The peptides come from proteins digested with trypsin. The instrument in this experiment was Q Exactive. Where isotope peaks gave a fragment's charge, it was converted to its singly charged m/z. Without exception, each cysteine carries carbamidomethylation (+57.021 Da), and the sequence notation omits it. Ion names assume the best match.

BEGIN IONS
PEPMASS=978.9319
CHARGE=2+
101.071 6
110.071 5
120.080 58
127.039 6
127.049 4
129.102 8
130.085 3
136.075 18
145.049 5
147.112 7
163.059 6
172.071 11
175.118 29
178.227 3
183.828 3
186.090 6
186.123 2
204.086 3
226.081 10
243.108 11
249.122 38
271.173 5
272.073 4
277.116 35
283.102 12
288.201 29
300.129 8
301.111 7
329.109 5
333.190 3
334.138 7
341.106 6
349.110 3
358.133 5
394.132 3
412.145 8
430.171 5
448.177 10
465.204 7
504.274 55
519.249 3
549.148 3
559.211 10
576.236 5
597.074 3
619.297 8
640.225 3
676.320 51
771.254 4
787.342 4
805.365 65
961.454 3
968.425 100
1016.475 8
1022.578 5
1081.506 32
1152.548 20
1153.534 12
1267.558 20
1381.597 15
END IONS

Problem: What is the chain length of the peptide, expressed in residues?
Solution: Length: 17 residues.

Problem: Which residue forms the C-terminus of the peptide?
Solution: Arginine [R].

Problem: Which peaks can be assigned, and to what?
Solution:
175.12  y1 +R
288.20  y2 +L
504.27  y4 +SE
619.30  y5 +D
676.32  y6 +G
805.37  y7 +E
968.43  y8 +Y
1081.51  y9 +L
1152.55  y10 +A
1267.56  y11 +D
1381.60  y12 +N
277.12  b2 +FE
334.14  b3 +G
448.18  b4 +N
576.24  b5 +Q
271.17  y2-NH3
787.34  y7-H2O
430.17  b4-H2O
559.21  b5-NH3
249.12  a2
172.07  int GN
243.11  int NQ
283.10  int EGN-H2O
300.13  int GNQ
301.11  int EGN
358.13  int QND
101.07  imm Q
120.08  imm F
136.08  imm Y

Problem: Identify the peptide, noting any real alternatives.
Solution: FEGNQNDALYEGDSELR, 0.99

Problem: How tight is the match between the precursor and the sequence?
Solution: Computed m/z 978.9321, giving -0.2 ppm error.

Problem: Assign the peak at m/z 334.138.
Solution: m/z 334.138 is labelled b3, which refers to the first 3 residues (FEG), charge 1+.

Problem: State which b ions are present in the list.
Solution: b2, b3, b4 and b5.

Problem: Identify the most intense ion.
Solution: At m/z 968.425 the ion is y8, which denotes the last 8 residues (YEGDSELR), charge 1+.